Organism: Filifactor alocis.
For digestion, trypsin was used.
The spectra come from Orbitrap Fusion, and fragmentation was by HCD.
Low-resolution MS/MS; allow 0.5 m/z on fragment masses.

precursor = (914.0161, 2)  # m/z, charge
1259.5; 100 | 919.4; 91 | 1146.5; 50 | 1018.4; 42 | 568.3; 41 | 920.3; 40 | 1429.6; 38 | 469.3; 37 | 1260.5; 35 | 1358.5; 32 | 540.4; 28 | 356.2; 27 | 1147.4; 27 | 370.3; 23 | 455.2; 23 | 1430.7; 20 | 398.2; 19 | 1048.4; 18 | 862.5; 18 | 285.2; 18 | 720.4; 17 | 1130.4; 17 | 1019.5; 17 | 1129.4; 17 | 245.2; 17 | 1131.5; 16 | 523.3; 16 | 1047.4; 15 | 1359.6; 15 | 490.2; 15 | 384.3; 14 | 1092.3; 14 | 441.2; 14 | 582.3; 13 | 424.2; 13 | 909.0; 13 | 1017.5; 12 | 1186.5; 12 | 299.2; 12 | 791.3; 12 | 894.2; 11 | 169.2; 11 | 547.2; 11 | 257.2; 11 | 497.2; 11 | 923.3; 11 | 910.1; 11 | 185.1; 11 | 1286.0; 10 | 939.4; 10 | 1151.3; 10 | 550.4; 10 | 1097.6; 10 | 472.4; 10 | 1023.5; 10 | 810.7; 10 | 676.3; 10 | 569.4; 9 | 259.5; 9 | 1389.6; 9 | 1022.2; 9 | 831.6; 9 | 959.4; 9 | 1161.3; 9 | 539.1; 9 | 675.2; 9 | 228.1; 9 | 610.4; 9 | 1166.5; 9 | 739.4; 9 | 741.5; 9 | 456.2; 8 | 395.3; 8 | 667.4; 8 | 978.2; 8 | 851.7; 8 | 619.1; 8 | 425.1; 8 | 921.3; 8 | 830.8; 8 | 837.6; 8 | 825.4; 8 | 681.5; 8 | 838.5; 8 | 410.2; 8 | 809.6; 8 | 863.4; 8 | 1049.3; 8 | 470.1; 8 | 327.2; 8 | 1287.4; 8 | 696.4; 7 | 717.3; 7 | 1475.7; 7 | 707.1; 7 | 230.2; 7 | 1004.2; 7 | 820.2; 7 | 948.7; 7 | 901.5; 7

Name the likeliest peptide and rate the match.
LAGGVAVIQVGAATETELK, 99%

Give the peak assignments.
y12	1259.5
y9	919.4
y11	1146.5
y10	1018.4
b7	568.3
y9 iso1	920.3
y14	1429.6
b6	469.3
y12 iso1	1260.5
y13	1358.5
y11 iso1	1147.4
a5	370.3
y14 iso1	1430.7
b5	398.2
y8	862.5
y6	720.4
y13 iso1	1359.6
y4	490.2
a6	441.2
b4	299.2
y7	791.3
b2	185.1
b7-H2O	550.4
b7 iso1	569.4
y5	619.1
b8	681.5
b9	809.6
y8 iso1	863.4
b6 iso1	470.1
y9-H2O	901.5

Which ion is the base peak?
m/z 1259.5 corresponds to y12, i.e. the last 12 residues (IQVGAATETELK), charge 1+.

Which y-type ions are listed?
y4, y5, y6, y7, y8, y9, y10, y11, y12, y13 and y14.

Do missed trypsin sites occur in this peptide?
None present.